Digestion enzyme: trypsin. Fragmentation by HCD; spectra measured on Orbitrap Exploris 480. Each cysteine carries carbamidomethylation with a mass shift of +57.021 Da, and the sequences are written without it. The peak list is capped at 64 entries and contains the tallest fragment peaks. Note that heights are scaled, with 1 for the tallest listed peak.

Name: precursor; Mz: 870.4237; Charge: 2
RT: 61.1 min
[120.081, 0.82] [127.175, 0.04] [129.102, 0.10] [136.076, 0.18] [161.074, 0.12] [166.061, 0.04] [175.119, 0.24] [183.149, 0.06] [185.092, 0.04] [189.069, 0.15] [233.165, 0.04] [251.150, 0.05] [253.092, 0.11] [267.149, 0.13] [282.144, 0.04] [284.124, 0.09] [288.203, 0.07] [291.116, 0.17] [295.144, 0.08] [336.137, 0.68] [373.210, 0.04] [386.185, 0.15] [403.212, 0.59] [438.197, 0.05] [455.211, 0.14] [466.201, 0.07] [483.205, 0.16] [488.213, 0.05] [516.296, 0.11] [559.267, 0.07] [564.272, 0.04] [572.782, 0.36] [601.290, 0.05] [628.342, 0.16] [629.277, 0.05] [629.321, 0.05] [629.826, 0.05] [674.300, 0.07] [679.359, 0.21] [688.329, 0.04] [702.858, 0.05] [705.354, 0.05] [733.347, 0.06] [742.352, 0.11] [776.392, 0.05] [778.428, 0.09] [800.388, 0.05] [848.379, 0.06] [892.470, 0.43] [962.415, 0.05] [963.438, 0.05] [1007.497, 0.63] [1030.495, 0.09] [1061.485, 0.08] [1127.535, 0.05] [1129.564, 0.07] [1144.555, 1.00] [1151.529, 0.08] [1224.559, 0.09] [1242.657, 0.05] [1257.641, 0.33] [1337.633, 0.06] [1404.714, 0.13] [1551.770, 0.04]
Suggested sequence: GMFFIHDNVYIPMR
Estimated confidence: 0.99
Mass error: +0.3 ppm | Matched intensity: 82% | Backbone bonds with an ion: 11 of 13
Fragment matches: 120.081 = imm(F), 136.076 = imm(Y), 161.074 = a2, 175.119 = y1, 189.069 = b2, 251.150 = int(IH), 253.092 = int(HD), 267.149 = int(FF-28), 295.144 = int(FF), 336.137 = b3, 386.185 = y3-17, 403.212 = y3, 455.211 = a4, 466.201 = int(HDNV), 483.205 = b4, 516.296 = y4, 564.272 = y9-17^2, 572.782 = y9^2, 629.321 = y10^2, 629.826 = y10^2 M+1, 679.359 = y5, 702.858 = y11^2, 705.354 = a6, 733.347 = b6, 776.392 = y12^2, 778.428 = y6, 848.379 = b7, 892.470 = y7, 962.415 = b8, 1007.497 = y8, 1061.485 = b9, 1127.535 = y9-17, 1144.555 = y9, 1224.559 = b10, 1257.641 = y10, 1337.633 = b11, 1404.714 = y11, 1551.770 = y12